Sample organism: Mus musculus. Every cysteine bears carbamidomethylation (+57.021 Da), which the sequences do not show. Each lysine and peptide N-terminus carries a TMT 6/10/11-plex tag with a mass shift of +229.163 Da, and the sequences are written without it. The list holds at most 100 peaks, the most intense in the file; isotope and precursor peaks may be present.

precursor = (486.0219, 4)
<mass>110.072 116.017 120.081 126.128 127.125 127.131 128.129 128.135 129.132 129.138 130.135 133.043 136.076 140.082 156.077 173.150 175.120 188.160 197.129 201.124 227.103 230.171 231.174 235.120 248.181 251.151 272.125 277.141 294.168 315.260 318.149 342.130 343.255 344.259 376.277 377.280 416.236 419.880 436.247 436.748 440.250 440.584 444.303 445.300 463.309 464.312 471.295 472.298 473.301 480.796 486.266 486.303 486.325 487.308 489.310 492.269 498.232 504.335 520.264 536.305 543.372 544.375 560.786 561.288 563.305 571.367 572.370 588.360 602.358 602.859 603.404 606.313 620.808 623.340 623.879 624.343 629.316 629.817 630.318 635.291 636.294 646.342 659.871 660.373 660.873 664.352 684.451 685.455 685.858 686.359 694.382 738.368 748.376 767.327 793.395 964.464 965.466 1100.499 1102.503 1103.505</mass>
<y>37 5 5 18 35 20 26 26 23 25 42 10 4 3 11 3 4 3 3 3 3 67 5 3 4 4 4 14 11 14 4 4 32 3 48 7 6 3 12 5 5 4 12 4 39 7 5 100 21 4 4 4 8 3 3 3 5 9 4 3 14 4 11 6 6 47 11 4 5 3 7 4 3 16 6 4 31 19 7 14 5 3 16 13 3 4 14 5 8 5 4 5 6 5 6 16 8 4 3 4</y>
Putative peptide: IEVLHRPEN(deam)CSK (confidence 0.99)
PTMs: deamidation on N9
Molecular formula: C78[13C]8H143N21[15N]2O25S
Precursor error: +1.5 ppm
Bonds covered: 10 of 11
Protein's organism: Mus musculus
Peaks accounted for:
* 376.277 = y1 +K
* 463.309 = y2 +S
* 623.340 = y3 +C
* 738.368 = y4 +N(deam)
* 964.464 = y6 +PE
* 560.786 = y7^2 +R
* 629.316 = y8^2 +H
* 419.880 = y8^3
* 685.858 = y9^2 +L
* 343.255 = b1 +I
* 472.298 = b2 +E
* 571.367 = b3 +V
* 684.451 = b4 +L
* 489.310 = b6^2 +HR
* 602.358 = b8^2 +PE
* 659.871 = b9^2 +N(deam)
* 440.250 = b9^3
* 445.300 = y2-H2O
* 606.313 = y3-NH3
* 620.808 = y8-NH3^2
* 480.796 = b6-NH3^2
* 315.260 = a1
* 444.303 = a2
* 543.372 = a3
* 227.103 = internal PE
* 251.151 = internal LH
* 294.168 = internal HR
* 342.130 = internal PEN(deam)
* 498.232 = internal RPEN(deam)
* 520.264 = internal HRPE
* 110.072 = H immonium
* 133.043 = C(cam) immonium
* 230.171 = intact tag
* 126.128 = reporter ion
* 127.125 = reporter ion
* 127.131 = reporter ion
* 128.129 = reporter ion
* 128.135 = reporter ion
* 129.132 = reporter ion
* 129.138 = reporter ion
* 130.135 = reporter ion
* 231.174 = intact tag isotope
* 344.259 = b1 isotope
* 377.280 = y1 isotope
* 440.584 = b9^3 isotope
* 464.312 = y2 isotope
* 473.301 = b2 isotope
* 544.375 = a3 isotope
* 561.288 = y7^2 isotope
* 572.370 = b3 isotope
* 602.859 = b8^2 isotope
* 624.343 = y3 isotope
* 629.817 = y8^2 isotope
* 630.318 = y8^2 2nd isotope
* 660.373 = b9^2 isotope
* 660.873 = b9^2 2nd isotope
* 685.455 = b4 isotope
* 686.359 = y9^2 isotope
* 965.466 = y6 isotope